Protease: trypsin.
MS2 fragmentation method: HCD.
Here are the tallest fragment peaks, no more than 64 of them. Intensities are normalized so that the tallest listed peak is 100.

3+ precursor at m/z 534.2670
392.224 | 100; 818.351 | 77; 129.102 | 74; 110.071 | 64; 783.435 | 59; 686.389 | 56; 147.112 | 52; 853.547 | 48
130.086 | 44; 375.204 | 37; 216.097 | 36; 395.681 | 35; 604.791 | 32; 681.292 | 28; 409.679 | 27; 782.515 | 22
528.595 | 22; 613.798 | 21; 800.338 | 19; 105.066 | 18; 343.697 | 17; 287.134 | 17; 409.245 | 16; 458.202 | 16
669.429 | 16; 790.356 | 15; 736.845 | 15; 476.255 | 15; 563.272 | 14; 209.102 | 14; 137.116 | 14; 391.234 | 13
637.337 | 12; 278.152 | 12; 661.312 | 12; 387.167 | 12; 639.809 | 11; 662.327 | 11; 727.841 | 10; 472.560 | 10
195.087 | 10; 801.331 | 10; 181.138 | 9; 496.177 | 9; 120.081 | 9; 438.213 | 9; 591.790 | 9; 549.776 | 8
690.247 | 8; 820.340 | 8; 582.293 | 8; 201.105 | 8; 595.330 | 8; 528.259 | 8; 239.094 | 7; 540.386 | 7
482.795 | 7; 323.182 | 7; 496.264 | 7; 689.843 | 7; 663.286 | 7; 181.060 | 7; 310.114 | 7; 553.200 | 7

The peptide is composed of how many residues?
15 amino acid residues.

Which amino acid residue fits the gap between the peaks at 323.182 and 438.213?
Gap: 115.031 | Match: aspartate (D) | Residue mass: 115.027

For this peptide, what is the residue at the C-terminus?
Lysine, written K.

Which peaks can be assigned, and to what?
147.112 [y1 +K]; 278.152 [y2 +M]; 375.204 [y3 +P]; 476.255 [y4 +T]; 686.389 [y6 +PI]; 343.697 [y6^2+]; 783.435 [y7 +P]; 392.224 [y7^2+]; 582.293 [y11^2+]; 639.809 [y12^2+ +D]; 472.560 [y13^3+ +H]; 736.845 [y14^2+ +G]; 323.182 [b3 +KGH]; 438.213 [b4 +D]; 681.292 [b7 +AGD]; 818.351 [b8 +H]; 409.679 [b8^2+]; 458.202 [b9^2+ +P]; 563.272 [b11^2+ +PI]; 613.798 [b12^2+ +T]; 662.327 [b13^2+ +P]; 727.841 [b14^2+ +M]; 129.102 [y1-18]; 130.086 [y1-17]; 663.286 [b7-18]; 800.338 [b8-18]; 801.331 [b8-17]; 604.791 [b12-18^2+]; 790.356 [a8]; 528.259 [precursor-18^3+]; 528.595 [precursor-17^3+]; 195.087 [int. GH]; 310.114 [int. GHD]; 409.245 [int. PPIT]; 637.337 [int. PPITPM]; 110.071 [imm(H)]

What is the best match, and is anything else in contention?
1) KGHDAGDHPPITPMK (secure)